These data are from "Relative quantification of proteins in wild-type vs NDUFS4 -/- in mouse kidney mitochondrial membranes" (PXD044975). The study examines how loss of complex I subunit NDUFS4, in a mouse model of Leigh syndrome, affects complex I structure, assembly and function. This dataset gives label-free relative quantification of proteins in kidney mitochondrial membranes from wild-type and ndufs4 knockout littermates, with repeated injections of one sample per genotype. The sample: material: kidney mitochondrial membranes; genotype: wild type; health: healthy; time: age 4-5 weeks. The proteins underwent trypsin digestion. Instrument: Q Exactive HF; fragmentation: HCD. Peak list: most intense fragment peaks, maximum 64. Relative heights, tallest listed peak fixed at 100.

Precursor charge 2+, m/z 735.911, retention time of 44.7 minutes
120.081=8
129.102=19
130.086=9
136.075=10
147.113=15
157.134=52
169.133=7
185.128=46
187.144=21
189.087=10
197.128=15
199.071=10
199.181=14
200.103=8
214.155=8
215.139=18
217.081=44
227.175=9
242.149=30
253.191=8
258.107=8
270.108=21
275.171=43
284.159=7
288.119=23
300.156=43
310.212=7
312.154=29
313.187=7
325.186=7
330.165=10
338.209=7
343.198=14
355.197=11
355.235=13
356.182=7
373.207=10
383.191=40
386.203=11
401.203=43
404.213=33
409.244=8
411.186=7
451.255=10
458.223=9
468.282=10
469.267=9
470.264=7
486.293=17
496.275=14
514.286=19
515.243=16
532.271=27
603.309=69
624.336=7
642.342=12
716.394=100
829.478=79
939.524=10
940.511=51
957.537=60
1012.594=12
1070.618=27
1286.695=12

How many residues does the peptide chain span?
Residue count: 14.

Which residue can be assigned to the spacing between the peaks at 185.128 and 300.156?
Spacing 115.028 -> aspartate (D), residue mass 115.027.

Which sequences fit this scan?
LADTLQILAQEGAK - secure

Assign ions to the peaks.
y1-H2O = 129.102 | y1-NH3 = 130.086 | y1 = 147.113 | a2 = 157.134 | b2 = 185.128 | int. TL-CO = 187.144 | int. DT-CO = 189.087 | int. TL-H2O = 197.128 | int. DT-H2O = 199.071 | int. IL-CO = 199.181 | int. AQ = 200.103 | int. LQ-CO = 214.155 | int. TL = 215.139 | int. DT = 217.081 | int. IL = 227.175 | int. LQ = 242.149 | int. QE = 258.107 | int. ADT-H2O = 270.108 | y3 = 275.171 | int. ADT = 288.119 | b3 = 300.156 | int. DTL-H2O = 312.154 | int. LAQ = 313.187 | int. TLQ-H2O = 325.186 | int. DTL = 330.165 | int. TLQ = 343.198 | int. LQI = 355.235 | a4 = 373.207 | b4-H2O = 383.191 | y4-H2O = 386.203 | b4 = 401.203 | y4 = 404.213 | int. DTLQ = 458.223 | y9-H2O++ = 470.264 | a5 = 486.293 | b5-H2O = 496.275 | b5 = 514.286 | y5-NH3 = 515.243 | y5 = 532.271 | y6 = 603.309 | b6-H2O = 624.336 | b6 = 642.342 | y7 = 716.394 | y8 = 829.478 | y9-H2O = 939.524 | y9-NH3 = 940.511 | y9 = 957.537 | y10 = 1070.618 | y12 = 1286.695

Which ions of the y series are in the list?
y1, y3, y4, y5, y6, y7, y8, y9, y10 and y12.

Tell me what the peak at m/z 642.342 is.
mz=642.342; ion=b6; description=the first 6 residues (LADTLQ), charge 1+